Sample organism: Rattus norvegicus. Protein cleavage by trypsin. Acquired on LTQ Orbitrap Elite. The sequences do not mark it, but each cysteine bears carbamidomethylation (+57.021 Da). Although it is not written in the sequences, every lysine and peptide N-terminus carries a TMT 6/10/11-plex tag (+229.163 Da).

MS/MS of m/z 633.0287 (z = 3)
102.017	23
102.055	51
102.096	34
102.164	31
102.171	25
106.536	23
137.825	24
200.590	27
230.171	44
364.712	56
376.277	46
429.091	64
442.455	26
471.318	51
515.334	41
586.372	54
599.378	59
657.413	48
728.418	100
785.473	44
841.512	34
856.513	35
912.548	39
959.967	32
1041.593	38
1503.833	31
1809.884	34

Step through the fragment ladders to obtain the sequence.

The precursor is at m/z 633.0287, its charge is 3+, and its neutral mass is 1896.064 Da.

y-ion ladder, read starting at the C-terminus, from H2O plus a proton (19.018):
y(n) 515.334: +496.316 = an unresolved gap
y(n) 586.372: +71.038 = A
y(n) 657.413: +71.041 = A
y(n) 785.473: +128.060 = Q
y(n) 856.513: +71.040 = A
Step from the last y ion to MH+: 1040.56 = an unresolved gap

b ladder as read from the N-terminus, with a proton (1.007) as the base:
b2 471.318: +470.311 = a mass that would fit L/I + Q, after taking off the terminal +229.16
b3 599.378: +128.060 = Q
b4 728.418: +129.040 = E
b5 841.512: +113.094 = L/I
b6 912.548: +71.036 = A
b7 1041.593: +129.045 = E

These steps get as far as [470.311]QELAEAQAA[496.316], leaving the gaps open. L = Leu or Ile.

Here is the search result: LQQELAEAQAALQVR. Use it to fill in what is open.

[TMT6plex]-LQ accounts for the 470.311 gap (calc. 470.306).
LQVR accounts for the 496.316 gap (calc. 496.312).
Total: 1896.063 Da calculated, 1896.064 Da from the precursor.

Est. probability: 99%
Ions assigned: 728.418 = b(4); 599.378 = b(3); 586.372 = y(5); 102.055 = imm E; 471.318 = b(2); 657.413 = y(6); 785.473 = y(7); 230.171 = tag ion; 515.334 = y(4); 912.548 = b(6); 1041.593 = b(7); 856.513 = y(8); 841.512 = b(5)